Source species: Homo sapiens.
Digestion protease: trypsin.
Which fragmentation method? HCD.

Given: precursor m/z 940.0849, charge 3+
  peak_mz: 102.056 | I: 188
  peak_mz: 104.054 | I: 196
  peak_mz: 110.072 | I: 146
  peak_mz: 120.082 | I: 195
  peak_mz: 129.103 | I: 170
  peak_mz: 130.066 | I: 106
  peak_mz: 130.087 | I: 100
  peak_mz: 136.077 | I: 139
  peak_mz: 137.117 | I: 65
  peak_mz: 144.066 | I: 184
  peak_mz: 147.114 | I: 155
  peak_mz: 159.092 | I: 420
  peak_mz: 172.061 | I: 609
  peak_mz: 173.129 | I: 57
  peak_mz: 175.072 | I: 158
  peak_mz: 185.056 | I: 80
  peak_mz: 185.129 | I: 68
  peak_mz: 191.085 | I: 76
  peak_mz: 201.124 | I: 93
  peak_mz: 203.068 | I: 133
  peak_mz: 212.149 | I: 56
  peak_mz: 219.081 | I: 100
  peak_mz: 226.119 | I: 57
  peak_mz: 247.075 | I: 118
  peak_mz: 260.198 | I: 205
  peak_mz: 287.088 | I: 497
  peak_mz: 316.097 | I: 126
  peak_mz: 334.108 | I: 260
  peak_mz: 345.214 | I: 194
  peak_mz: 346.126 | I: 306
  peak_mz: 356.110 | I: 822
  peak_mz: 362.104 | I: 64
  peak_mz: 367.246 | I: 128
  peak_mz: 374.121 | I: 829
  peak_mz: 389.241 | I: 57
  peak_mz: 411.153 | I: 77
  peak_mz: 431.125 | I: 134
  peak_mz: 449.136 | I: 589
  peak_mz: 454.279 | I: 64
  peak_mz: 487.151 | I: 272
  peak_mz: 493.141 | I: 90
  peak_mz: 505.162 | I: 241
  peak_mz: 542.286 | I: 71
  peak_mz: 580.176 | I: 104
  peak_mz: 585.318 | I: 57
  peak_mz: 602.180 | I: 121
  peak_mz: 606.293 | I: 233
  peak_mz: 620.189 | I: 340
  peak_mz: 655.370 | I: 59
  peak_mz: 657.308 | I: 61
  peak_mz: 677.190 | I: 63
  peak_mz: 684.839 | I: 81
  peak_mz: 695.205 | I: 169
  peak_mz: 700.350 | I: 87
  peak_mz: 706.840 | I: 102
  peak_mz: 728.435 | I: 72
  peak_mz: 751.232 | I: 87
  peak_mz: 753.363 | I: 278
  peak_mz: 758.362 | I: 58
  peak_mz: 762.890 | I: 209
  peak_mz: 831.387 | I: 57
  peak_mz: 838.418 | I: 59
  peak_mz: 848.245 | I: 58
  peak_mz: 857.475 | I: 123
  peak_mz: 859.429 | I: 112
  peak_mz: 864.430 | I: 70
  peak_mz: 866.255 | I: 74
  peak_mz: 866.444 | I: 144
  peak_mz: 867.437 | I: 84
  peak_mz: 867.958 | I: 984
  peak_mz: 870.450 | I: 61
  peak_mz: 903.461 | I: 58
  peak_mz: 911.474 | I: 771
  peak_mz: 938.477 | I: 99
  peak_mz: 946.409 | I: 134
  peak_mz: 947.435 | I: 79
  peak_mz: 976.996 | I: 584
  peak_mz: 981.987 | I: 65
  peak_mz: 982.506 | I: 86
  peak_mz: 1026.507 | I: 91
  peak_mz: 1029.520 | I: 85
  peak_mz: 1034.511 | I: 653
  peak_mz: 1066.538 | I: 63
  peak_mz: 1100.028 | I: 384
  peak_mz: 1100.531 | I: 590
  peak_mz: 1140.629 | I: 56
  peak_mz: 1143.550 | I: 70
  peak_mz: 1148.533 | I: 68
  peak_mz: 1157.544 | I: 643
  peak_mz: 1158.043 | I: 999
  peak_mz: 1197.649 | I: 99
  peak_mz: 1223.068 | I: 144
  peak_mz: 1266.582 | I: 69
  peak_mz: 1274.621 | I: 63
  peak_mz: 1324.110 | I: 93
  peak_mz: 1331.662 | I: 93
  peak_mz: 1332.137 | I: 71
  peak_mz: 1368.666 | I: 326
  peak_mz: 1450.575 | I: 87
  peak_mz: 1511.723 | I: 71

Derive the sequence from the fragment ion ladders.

A neutral mass of 2817.233 Da follows from the precursor at m/z 940.0849 with charge 3+.

y-ion ladder, read starting at the C-terminus, from H2O plus a proton (19.018):
y1 147.114: +128.096 = K
y2 260.198: +113.084 = L/I
y3 389.241: +129.043 = E
y5 606.293: +217.052 = a gap that could be C(+57.02) + G
y6 753.363: +147.070 = F
y7 866.444: +113.081 = L/I
y8 1029.520: +163.076 = Y
y9 1143.550: +114.030 = N
y11 1368.666: +225.116 = a gap that could be P + Q
How far from the last y ion to MH+? 1449.57 = residues left unassigned

The b series goes from the N-terminus, and its starting value is a proton (1.007):
b(n) 172.061: +171.054 = a gap that could be G + N
b(n) 287.088: +115.027 = D
b(n) 374.121: +87.033 = S
b(n) 505.162: +131.041 = M
b(n) 620.189: +115.027 = D
b(n) 751.232: +131.043 = M
b(n) 866.255: +115.023 = D
b(n) 1450.575: +584.320 = residues left unassigned

Result: [171.054]DSMDMD[584.320][225.116]NYLF[217.052]ELK, incomplete where a mass is shown. L is written for L/I.

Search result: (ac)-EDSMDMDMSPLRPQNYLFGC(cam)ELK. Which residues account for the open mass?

The gap of 171.054 is (ac)-E, calculated 171.053.
The gap of 584.320 is MSPLR, calculated 584.310.
The gap of 225.116 is PQ, calculated 225.111.
The gap of 217.052 is GC(cam), calculated 217.052.
The whole peptide comes to 2817.212 Da, against 2817.233 measured.

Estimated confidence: 0.99
Assigned peaks:
102.056: imm. E
104.054: imm. M
120.082: imm. F
129.103: y1-18
130.087: y1-17
136.077: imm. Y
144.066: a1
147.114: y1
172.061: b1
175.072: internal-DS-28
185.056: internal-DS-18
191.085: internal-SM-28
203.068: internal-DS
219.081: internal-SM
226.119: internal-PQ
247.075: internal-MD
260.198: y2
287.088: b2
316.097: internal-DSM-18
334.108: internal-DSM
346.126: a3
356.110: b3-18
362.104: internal-DMD
367.246: internal-PLR
374.121: b3
389.241: y3
449.136: internal-DSMD
454.279: internal-SPLR
487.151: b4-18
493.141: internal-MDMD
505.162: b4
602.180: b5-18
606.293: y5
620.189: b5
684.839: y11^2
751.232: b6
753.363: y6
762.890: y12^2
848.245: b7-18
866.255: b7
866.444: y7
867.958: y14^2
911.474: y15^2
976.996: y16^2
1029.520: y8
1034.511: y17^2
1100.028: y18^2
1100.531: y18^2 13C
1143.550: y9
1148.533: y19-18^2
1157.544: y19^2
1158.043: y19^2 13C
1223.068: y20^2
1266.582: y21^2
1324.110: y22^2
1368.666: y11
1450.575: b12